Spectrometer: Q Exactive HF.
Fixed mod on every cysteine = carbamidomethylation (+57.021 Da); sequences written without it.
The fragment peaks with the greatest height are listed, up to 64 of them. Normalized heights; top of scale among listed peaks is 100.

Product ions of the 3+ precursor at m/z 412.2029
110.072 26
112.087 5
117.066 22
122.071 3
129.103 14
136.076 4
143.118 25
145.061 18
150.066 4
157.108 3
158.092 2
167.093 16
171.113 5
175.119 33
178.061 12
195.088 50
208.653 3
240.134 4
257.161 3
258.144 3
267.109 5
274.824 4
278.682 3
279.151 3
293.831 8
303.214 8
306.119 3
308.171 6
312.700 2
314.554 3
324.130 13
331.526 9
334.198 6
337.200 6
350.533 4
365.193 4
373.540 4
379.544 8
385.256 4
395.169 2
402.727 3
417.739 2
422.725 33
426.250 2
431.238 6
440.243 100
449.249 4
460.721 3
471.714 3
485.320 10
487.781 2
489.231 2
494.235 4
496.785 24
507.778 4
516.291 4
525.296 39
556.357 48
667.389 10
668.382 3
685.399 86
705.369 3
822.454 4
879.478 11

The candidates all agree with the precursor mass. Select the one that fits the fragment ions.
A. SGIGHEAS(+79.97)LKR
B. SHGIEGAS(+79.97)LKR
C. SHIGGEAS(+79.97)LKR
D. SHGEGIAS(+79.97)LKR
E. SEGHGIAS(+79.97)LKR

A
A count of matched b and y ions gives 7 for A, 3 for B, 3 for C, 3 for D and 3 for E.

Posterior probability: 0.99
Ions assigned:
175.119 → y1
303.214 → y2
208.653 → y3^2
460.721 → y7^2
489.231 → y8^2
145.061 → b2
258.144 → b3
157.108 → y1-H2O
158.092 → y1-NH3
485.320 → y4-H3PO4
556.357 → y5-H3PO4
278.682 → y5-H3PO4^2
685.399 → y6-H3PO4
822.454 → y7-H3PO4
879.478 → y8-H3PO4
440.243 → y8-H3PO4^2
496.785 → y9-H3PO4^2
525.296 → y10-H3PO4^2
240.134 → b3-H2O
117.066 → a2
379.544 → precursor-H3PO4^3
143.118 → int(GI-CO)
167.093 → int(GH-CO)
171.113 → int(GI)
195.088 → int(GH)
267.109 → int(HE)
306.119 → int(GHE-H2O)
308.171 → int(IGH)
324.130 → int(GHE)
365.193 → int(GIGH)
395.169 → int(GHEA)
110.072 → immonium H
112.087 → immonium R-NH3